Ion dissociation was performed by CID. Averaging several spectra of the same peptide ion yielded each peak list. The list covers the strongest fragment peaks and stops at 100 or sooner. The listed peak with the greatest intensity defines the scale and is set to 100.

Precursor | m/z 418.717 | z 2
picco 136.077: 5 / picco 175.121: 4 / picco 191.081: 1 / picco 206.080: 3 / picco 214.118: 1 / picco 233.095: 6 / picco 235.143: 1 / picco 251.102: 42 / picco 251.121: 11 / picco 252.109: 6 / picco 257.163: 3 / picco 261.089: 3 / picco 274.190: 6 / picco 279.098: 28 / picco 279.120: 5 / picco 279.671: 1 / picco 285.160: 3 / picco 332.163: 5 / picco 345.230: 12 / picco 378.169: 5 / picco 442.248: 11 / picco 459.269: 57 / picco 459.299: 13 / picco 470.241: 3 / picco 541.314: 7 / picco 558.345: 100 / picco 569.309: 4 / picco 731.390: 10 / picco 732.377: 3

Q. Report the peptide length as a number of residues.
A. The peptide has 7 residues.

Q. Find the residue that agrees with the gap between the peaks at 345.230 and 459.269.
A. Observed 114.039, residue mass 114.043, matched to asparagine (N).

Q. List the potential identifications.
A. DYVNAVR, probability 0.99

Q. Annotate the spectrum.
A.
imm(Y): 136.077
y1: 175.121
internal VN: 214.118
a2: 251.102
a2 isotope: 252.109
y2-NH3: 257.163
b2-H2O: 261.089
y2: 274.190
b2: 279.098
y5^2: 279.671
internal VNA: 285.160
y3: 345.230
b3: 378.169
y4-NH3: 442.248
y4: 459.269
y5-NH3: 541.314
y5: 558.345